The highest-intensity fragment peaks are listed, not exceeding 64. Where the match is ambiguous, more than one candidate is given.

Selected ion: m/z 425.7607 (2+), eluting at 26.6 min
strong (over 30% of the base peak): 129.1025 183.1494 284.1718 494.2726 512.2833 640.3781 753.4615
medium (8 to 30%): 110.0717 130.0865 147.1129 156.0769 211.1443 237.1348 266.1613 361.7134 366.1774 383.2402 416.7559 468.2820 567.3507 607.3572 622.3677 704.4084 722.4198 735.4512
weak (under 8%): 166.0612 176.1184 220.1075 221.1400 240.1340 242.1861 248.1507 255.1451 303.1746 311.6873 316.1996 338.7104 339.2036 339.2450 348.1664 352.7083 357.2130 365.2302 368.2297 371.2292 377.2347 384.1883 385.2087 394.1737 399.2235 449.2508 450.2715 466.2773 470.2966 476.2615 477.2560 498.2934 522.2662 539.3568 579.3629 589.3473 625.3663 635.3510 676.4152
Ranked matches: {"PLKEVHK": "near certain"}
Modifications: none; Monoisotopic mass: 849.5072 Da; Precursor mass error: -0.5 ppm; Share of listed intensity explained: 83%; Backbone bonds with an ion: 6 of 6; Species: Homo sapiens; Measured neutral mass: 849.507 Da; Stretches of unproven order: none
Marked peaks:
- 110.0717: immonium H
- 129.1025: y1-H2O
- 130.0865: y1-NH3
- 147.1129: y1
- 183.1494: a2
- 211.1443: b2
- 237.1348: internal VH
- 242.1861: internal LK
- 266.1613: y2-H2O
- 284.1718: y2
- 311.6873: y5-H2O^2
- 339.2036: internal KEV-H2O
- 348.1664: internal EVH-H2O
- 352.7083: b6^2
- 357.2130: internal KEV
- 365.2302: y3-H2O
- 366.1774: internal EVH
- 368.2297: y6-H2O^2
- 371.2292: internal LKE
- 377.2347: y6^2
- 383.2402: y3
- 416.7559: prec-H2O^2
- 450.2715: b4-H2O
- 468.2820: b4
- 470.2966: internal LKEV
- 494.2726: y4-H2O
- 512.2833: y4
- 539.3568: a5
- 567.3507: b5
- 622.3677: y5-H2O
- 640.3781: y5
- 676.4152: a6
- 704.4084: b6
- 735.4512: y6-H2O
- 753.4615: y6

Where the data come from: Source organism: Homo sapiens. Ions fragmented via HCD.